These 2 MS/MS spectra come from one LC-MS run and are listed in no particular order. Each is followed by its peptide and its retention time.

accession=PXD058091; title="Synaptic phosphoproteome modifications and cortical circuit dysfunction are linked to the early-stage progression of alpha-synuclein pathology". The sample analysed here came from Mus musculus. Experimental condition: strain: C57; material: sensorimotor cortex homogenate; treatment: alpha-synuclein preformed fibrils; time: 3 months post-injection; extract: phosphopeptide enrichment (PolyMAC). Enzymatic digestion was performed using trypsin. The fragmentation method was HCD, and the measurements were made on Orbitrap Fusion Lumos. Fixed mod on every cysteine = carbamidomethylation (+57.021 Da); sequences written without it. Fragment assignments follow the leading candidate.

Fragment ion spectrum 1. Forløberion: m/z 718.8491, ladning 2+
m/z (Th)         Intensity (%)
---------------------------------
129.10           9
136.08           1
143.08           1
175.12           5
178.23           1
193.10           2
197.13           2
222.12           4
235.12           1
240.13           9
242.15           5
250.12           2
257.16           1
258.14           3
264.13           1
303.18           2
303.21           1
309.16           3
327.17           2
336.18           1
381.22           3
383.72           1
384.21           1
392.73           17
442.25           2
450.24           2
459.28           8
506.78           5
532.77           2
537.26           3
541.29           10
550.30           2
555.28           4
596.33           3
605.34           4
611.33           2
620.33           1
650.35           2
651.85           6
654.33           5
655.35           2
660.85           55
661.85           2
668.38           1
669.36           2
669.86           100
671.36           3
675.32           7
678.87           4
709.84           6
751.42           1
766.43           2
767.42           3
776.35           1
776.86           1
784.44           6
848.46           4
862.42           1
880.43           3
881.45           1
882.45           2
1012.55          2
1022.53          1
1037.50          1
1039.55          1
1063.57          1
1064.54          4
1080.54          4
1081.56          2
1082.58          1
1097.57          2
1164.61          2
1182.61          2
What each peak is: y1 (175.12) | y2 (303.18) | y3 (459.28) | y5 (671.36) | y5^2+ (336.18) | y6 (784.44) | y6^2+ (392.73) | y7^2+ (450.24) | y8 (1012.55) | y8^2+ (506.78) | y10^2+ (654.33) | b2 (258.14) | y3-NH3 (442.25) | y6-H2O (766.43) | y6-NH3 (767.42) | y6-H2O^2+ (383.72) | y6-NH3^2+ (384.21) | y7-H2O (881.45) | y7-NH3 (882.45) | y9-H3PO4 (1081.56) | y9-H3PO4^2+ (541.29) | y10-H3PO4^2+ (605.34) | b2-H2O (240.13) | b3-H3PO4 (327.17) | b5-H3PO4 (555.28) | b8-H3PO4 (880.43) | b10-H3PO4 (1164.61) | precursor-H3PO4^2+ (669.86) | precursor-H2O^2+ (709.84)
Candidates:
1) EKS(+79.97)LDLPDRQR [very strong, 99%]
tR = 22.7 min

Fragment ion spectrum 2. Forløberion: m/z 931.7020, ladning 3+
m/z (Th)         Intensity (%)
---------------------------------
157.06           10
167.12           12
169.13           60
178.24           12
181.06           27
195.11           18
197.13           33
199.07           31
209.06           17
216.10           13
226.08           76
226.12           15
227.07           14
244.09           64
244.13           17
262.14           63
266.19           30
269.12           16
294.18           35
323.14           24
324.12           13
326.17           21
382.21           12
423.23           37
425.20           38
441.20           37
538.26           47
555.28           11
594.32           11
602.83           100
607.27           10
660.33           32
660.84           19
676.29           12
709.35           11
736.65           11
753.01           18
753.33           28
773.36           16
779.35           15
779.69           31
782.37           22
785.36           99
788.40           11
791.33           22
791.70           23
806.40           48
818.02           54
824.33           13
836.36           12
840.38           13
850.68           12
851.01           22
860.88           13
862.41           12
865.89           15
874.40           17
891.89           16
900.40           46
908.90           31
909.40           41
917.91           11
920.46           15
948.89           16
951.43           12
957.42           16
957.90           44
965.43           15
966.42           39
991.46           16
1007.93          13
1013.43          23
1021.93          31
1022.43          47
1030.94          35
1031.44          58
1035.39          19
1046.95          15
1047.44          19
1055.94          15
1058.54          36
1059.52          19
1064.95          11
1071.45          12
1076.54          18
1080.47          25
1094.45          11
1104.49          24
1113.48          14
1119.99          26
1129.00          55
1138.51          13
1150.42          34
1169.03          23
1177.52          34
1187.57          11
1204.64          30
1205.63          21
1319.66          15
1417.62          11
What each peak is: y2 (262.14) | y3 (425.20) | y6 (709.35) | y7 (806.40) | y8 (920.46) | y9 (1076.54) | y10 (1204.64) | y10^2+ (602.83) | y11 (1319.66) | y11^2+ (660.33) | y13^2+ (782.37) | b2 (244.09) | y2-H2O (244.13) | y7-H2O (788.40) | y9-H2O (1058.54) | y9-NH3 (1059.52) | y10-NH3^2+ (594.32) | y13-H2O^2+ (773.36) | y15-H3PO4^2+ (874.40) | y16-H3PO4^2+ (957.90) | b2-H2O (226.08) | b2-NH3 (227.07) | b3-H2O (323.14) | b3-NH3 (324.12) | a2 (216.10) | int. NPG (269.12) | int. PPV (294.18) | int. PVE (326.17) | int. PGNL (382.21) | int. PPVE (423.23) | int. PVED (441.20)
Candidates:
1) ENPPVEDS(+79.97)S(+79.97)DEDDKRNPGNLYDK [very strong, 99%]
tR = 30.8 min